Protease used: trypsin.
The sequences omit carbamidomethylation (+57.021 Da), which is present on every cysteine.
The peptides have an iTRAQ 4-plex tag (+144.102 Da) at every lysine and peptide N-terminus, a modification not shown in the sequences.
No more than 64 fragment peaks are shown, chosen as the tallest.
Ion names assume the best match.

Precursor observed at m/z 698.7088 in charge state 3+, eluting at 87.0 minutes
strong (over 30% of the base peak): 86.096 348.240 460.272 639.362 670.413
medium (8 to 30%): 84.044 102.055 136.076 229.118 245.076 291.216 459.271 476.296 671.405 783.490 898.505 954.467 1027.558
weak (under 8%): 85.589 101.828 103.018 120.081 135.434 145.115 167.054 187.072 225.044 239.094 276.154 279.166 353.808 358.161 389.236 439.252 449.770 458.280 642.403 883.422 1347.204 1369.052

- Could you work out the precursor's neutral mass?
  Result 2093.105 Da; calc: (m/z − 1.00728) × 3.

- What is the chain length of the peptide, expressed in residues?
  16 residues.

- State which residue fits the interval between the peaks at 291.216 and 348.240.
  For a gap of 57.024, the match is glycine (G), with residue mass 57.021.

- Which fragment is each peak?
  291.216 y1 +K, 348.240 y2 +G, 476.296 y3 +Q, 639.362 y4 +Y, 883.422 y6 +DE, 954.467 y7 +A, 276.154 b1 +M, 389.236 b2 +I, 460.272 b3 +A, 670.413 b5 +PI, 783.490 b6 +L, 898.505 b7 +D, 1027.558 b8 +E, 459.271 y3-NH3, 187.072 int AD, 229.118 int LD, 245.076 int DE, 358.161 int LDE, 84.044 immonium E-H2O, 86.096 immonium L/I, 102.055 immonium E, 136.076 immonium Y

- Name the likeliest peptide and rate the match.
  MIAPILDEIADEYQGK
Reliability: high
Alternative assignments: none close

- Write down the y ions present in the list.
  y1, y2, y3, y4, y6 and y7.

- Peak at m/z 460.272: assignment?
  m/z 460.272 is b3: the first 3 residues (MIA), charge 1+.